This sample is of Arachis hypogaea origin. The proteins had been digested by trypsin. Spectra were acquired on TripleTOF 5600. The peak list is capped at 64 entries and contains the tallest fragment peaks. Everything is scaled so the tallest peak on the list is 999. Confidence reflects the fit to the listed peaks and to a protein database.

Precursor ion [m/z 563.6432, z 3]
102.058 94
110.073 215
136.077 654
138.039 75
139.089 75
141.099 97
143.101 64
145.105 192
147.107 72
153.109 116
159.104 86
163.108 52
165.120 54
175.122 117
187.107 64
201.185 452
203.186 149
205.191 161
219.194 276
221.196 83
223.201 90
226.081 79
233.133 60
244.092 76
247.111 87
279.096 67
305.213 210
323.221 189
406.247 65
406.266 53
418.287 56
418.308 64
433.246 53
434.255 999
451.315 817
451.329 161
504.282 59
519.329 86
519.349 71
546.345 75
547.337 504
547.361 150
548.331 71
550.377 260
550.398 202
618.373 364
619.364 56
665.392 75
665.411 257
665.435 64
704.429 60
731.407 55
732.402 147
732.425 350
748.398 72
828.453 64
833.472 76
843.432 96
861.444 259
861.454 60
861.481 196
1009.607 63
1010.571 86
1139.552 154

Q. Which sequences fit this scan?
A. [iTRAQ8plex]-EIANEYDVK[iTRAQ8plex], 99%

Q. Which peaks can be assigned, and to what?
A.
ion	m/z
imm(Y)	136.08
NE-H2O internal	226.08
NE internal	244.09
YD internal	279.10
whole tag	305.21
a1	406.27
b1	434.26
y1	451.32
a2	519.35
b2	547.34
y2	550.38
b3	618.37
y3	665.41
b4	732.43
b5	861.45
b7	1139.55